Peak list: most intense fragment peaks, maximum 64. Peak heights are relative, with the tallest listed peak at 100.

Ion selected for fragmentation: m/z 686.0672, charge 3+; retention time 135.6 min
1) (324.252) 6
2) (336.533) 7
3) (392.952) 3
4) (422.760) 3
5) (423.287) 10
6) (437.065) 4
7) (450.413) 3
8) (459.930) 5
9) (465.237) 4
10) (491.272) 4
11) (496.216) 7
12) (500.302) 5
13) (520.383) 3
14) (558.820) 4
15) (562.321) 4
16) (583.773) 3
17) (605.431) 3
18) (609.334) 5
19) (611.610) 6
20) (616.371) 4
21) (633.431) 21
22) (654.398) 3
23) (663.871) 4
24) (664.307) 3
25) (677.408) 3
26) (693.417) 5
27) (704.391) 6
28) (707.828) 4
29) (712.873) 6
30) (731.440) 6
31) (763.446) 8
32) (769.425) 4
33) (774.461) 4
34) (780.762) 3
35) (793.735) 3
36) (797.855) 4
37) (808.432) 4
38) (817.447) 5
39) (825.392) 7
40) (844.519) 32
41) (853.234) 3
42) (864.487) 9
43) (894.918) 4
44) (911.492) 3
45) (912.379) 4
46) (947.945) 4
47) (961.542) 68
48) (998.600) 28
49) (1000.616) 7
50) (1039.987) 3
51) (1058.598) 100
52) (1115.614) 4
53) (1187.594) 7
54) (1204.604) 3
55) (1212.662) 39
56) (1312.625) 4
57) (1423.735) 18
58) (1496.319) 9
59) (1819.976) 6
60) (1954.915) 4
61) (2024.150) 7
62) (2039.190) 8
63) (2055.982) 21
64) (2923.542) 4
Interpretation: LPLVPIPNPGPPTSLVVW[+3.9949]R - favoured
Neutral mass: 2055.180 Da
Labelled peaks:
y6: 763.446
y7: 864.487
y8: 961.542
y9: 1058.598
y10: 1115.614
y11: 1212.662
y12++: 663.871
y15++: 817.447
b6: 633.431
b8: 844.519
b10: 998.600
a6: 605.431

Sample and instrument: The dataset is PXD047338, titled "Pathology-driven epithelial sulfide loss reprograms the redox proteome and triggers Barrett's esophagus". The sample comes from Homo sapiens. Experimental condition: material: esophageal biopsy. Enzymatic digestion was performed using trypsin. Acquisition was done on timsTOF Pro 2.